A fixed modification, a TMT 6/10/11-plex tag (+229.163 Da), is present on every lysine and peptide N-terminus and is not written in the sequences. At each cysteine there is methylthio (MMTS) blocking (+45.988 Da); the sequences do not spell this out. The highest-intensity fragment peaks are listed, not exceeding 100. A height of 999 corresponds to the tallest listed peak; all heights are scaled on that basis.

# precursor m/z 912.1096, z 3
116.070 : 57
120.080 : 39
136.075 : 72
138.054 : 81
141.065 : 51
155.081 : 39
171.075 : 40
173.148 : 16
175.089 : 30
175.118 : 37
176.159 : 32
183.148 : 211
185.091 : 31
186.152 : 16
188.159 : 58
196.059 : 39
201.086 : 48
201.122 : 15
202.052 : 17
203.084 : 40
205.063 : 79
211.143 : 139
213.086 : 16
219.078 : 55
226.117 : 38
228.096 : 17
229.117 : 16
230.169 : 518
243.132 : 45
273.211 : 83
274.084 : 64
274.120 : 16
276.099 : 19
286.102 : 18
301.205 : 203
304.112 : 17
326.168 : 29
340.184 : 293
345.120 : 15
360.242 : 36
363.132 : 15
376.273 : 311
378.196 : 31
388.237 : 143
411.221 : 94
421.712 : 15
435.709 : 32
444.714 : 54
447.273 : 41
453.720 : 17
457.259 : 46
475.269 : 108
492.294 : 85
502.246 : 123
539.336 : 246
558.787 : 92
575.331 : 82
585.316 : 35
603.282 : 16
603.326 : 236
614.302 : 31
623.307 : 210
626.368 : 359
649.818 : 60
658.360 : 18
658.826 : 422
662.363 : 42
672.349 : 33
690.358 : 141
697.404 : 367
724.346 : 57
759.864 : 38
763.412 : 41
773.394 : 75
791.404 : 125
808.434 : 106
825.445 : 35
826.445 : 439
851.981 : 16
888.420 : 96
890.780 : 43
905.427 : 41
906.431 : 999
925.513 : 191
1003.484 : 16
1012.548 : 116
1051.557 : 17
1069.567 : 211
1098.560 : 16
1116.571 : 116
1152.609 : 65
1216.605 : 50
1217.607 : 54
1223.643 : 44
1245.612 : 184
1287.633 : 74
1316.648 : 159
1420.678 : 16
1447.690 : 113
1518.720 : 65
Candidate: ASSQSTDPLEAMAM(ox)GSVEASYK [high]
Chemical formula: C109[13C]8H190N26[15N]2O42S2; Calculated monoisotopic mass: 2733.3243 Da; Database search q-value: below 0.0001; Measured neutral mass: 2733.307 Da; Residues the ladder does not order: none
Peak annotations:
136.075,immonium Y
175.089,AM-28 internal
183.148,PL-28 internal
185.091,DP-28 internal
201.086,EA internal
201.122,VE-28 internal
203.084,AM internal
205.063,M(ox)G internal
211.143,PL internal
213.086,DP internal
219.078,AM(ox) internal
229.117,VE internal
230.169,intact tag
243.132,LE internal
273.211,a1
274.120,AMA internal
276.099,AM(ox)G internal
286.102,STD-18 internal
301.205,b1
304.112,STD internal
326.168,DPL internal
340.184,PLE internal
360.242,a2
363.132,AM(ox)GS internal
376.273,y1
388.237,b2
411.221,PLEA internal
447.273,a3
457.259,b3-18
475.269,b3
539.336,y2
575.331,a4
585.316,b4-18
603.326,b4
626.368,y3
662.363,a5
672.349,b5-18
690.358,b5
697.404,y4
763.412,a6
773.394,b6-18
791.404,b6
808.434,y5-18
826.445,y5
888.420,b7-18
890.780,p-64^3+
906.431,b7
925.513,y6
1003.484,b8
1012.548,y7
1051.557,y8-18
1069.567,y8
1098.560,b9-18
1116.571,b9
1152.609,y9-64
1216.605,y9
1217.607,a10
1223.643,y10-64
1245.612,b10
1287.633,y10
1316.648,b11
1447.690,b12
1518.720,b13

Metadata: Organisms in this study: Mus musculus and Rattus norvegicus. The digestion used trypsin. Acquisition was done on Q Exactive HF.